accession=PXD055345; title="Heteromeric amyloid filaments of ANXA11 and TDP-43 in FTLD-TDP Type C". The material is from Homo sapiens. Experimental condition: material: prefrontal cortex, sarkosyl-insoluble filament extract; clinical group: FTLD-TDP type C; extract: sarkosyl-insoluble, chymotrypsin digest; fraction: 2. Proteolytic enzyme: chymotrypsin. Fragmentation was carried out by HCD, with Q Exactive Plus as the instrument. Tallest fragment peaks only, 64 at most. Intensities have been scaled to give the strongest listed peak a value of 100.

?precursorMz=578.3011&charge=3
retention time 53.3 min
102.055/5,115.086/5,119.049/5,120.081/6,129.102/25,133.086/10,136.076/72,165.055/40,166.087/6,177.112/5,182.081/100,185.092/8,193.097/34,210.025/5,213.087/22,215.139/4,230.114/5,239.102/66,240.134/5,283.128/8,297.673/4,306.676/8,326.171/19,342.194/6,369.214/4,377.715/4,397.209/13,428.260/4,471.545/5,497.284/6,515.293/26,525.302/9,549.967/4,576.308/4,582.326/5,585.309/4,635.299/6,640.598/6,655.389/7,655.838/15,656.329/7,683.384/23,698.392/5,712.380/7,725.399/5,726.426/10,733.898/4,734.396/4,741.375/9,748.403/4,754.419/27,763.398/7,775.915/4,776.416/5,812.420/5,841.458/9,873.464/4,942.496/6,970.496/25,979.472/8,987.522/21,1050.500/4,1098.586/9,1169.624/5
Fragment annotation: y1 182.081, y2 239.102, y6 635.299, y7 763.398, y9 979.472, y10 1050.500, b4 428.260, b5 515.293, b6^2 306.676, b7 683.384, b7^2 342.194, b8 754.419, b8^2 377.715, b9 841.458, b10 970.496, b11 1098.586, b13^2 655.838, b14^2 712.380, b16^2 776.416, b5-18 497.284, b6-18^2 297.673, a7 655.389, a8 726.426, a10 942.496, internal SP 185.092, internal PD 213.087, internal LT 215.139, internal AAS 230.114, internal PAA 240.134, internal PDL 326.171, internal PDLA 397.209, E immonium 102.055, Y immonium 136.076
Proposed sequence: GRLTSPAASEKPDLAGY
Estimated probability: 99%
Modified residues: none
Chemical formula: C75H121N21O26
Theoretical neutral mass: 1731.8792 Da
Mass error: +1.3 ppm
Matched intensity: 67%
Backbone bonds with an ion: 12 of 16
Protein match: G-protein-signaling modulator 1 (GPSM1, Q86YR5)
Residues: 383-399
Organism: Homo sapiens
Precursor neutral mass: 1731.881 Da